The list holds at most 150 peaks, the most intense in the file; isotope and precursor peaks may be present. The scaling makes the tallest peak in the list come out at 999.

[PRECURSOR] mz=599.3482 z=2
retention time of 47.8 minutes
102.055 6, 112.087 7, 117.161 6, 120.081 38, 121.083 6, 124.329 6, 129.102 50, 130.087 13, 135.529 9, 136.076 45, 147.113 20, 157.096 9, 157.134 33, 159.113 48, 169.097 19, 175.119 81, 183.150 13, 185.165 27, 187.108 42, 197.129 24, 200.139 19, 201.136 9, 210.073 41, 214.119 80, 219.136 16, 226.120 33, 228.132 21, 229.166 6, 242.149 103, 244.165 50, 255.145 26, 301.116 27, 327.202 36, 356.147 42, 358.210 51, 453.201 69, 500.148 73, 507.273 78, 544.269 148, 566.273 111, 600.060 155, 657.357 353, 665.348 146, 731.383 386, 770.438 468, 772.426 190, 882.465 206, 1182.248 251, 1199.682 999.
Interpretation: SVLQILADNPK
How sure: 0.99
PTMs: none | Precursor error: +4.5 ppm | Backbone bonds with an ion: 7 of 10 | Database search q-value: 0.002 | Source protein: Translation initiation factor eIF2B subunit gamma (CHLRE_03g207825v5, A0A2K3DZS7) | Measured neutral mass: 1196.682 Da | Residues the ladder does not order: S1-V2, L3-Q4, A7-D8
Fragment annotation: [(770.438, "y7"), (657.357, "y6"), (544.269, "y5"), (358.210, "y3"), (129.102, "y1-H2O"), (244.165, "y2"), (159.113, "a2"), (187.108, "b2"), (301.116, "ADN internal"), (147.113, "y1"), (169.097, "b2-H2O"), (130.087, "y1-NH3")]

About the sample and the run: The sample was obtained from Chlamydomonas reinhardtii. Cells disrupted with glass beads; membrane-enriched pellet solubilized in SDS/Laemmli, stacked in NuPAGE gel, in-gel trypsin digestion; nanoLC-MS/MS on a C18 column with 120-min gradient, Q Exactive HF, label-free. Recorded for this sample: material: cells, membrane-enriched pellet; treatment: UV-B; time: 16 h; medium: High Salt Medium. The digest was prepared with trypsin. The peptides were measured on Q Exactive HF.